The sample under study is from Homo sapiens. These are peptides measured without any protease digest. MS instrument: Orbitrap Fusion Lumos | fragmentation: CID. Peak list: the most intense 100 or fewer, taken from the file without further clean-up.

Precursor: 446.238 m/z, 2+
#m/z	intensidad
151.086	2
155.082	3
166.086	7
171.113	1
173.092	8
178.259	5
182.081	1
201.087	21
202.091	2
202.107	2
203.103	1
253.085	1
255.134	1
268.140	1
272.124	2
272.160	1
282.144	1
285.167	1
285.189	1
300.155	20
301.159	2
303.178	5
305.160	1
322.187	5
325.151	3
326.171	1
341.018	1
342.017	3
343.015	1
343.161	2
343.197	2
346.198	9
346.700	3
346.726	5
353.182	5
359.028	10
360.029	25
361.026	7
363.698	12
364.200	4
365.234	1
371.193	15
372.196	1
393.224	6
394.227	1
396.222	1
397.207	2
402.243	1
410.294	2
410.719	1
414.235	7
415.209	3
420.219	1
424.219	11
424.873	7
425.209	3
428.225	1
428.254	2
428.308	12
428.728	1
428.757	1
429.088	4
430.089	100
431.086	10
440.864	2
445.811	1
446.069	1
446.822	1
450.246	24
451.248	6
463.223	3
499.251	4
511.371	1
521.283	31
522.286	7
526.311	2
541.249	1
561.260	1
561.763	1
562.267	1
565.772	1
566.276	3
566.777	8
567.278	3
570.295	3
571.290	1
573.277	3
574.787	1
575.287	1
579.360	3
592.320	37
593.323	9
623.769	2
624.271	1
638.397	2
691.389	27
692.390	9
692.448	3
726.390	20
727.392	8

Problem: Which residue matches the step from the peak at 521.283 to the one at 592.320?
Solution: The spacing comes out at 71.037. That corresponds to alanine (A), residue mass 71.037.

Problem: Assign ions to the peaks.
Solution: y1 = 166.086; int VA = 171.113; a2 = 173.092; b2 = 201.087; b2 M+1 = 202.091; a3 = 272.160; b3-H2O = 282.144; int GAR = 285.167; b3 = 300.155; b3 M+1 = 301.159; y2-NH3 = 305.160; y2 = 322.187; a4 = 343.197; y7^2 = 346.198; y7^2 M+1 = 346.700; b4-H2O = 353.182; b8^2 = 363.698; b8^2 M+1 = 364.200; b4 = 371.193; b4 M+1 = 372.196; y3 = 393.224; y3 M+1 = 394.227; y8^2 = 410.719; b5-H2O = 424.219; y4 = 450.246; y4 M+1 = 451.248; b6 = 499.251; y5 = 521.283; y5 M+1 = 522.286; y6 = 592.320; y6 M+1 = 593.323; y7 = 691.389; y7 M+1 = 692.390; b8 = 726.390; b8 M+1 = 727.392

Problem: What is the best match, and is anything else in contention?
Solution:
- AEVAAGARF	99%

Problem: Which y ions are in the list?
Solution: y1, y2, y3, y4, y5, y6, y7 and y8.

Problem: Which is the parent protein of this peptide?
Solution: Periaxin (PRX, Q9BXM0), residues 221 to 229.

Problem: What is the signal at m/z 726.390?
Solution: m/z: 726.390 | Ion: b8 | Description: the first 8 residues (AEVAAGAR), charge 1+

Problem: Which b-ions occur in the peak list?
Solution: b2, b3, b4, b6 and b8.